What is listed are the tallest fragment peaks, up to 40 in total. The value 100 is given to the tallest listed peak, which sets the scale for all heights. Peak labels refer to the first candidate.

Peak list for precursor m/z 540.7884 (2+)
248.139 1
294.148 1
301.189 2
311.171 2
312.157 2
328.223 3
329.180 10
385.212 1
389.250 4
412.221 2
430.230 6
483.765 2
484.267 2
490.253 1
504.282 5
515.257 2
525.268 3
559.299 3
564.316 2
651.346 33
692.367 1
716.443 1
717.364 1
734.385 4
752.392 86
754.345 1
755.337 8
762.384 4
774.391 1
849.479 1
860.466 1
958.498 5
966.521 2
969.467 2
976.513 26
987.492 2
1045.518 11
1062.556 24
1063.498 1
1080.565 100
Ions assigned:
389.250,y3
504.282,y4
651.346,y5
752.392,y6
966.521,y7
483.765,y7(2+)
329.180,b2
430.230,b3
734.385,y6-18
311.171,b2-18
312.157,b2-17
412.221,b3-18
301.189,a2
1080.565,precursor
484.267,y7(2+) M+1
Possible identities:
  NK[+86.0368]TFDTLR, 0.90
Modified residues: hydroxyisobutyrylation on K2
Calculated monoisotopic mass: 1079.5611 Da
Mass error: +1.0 ppm
Protein: ER membrane protein complex subunit 5 (Mmgt1, Q8K273)
Location: 78-85
Order not fixed by the main ion series: T6-R8

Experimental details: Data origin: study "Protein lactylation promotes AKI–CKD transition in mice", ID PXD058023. Sample source (organism): Mus musculus. Sample details: material: kidney. Digest: trypsin. Analysis was carried out on timsTOF Pro. Processing: isotope clusters collapsed and converted to charge 1; other peaks left as measured.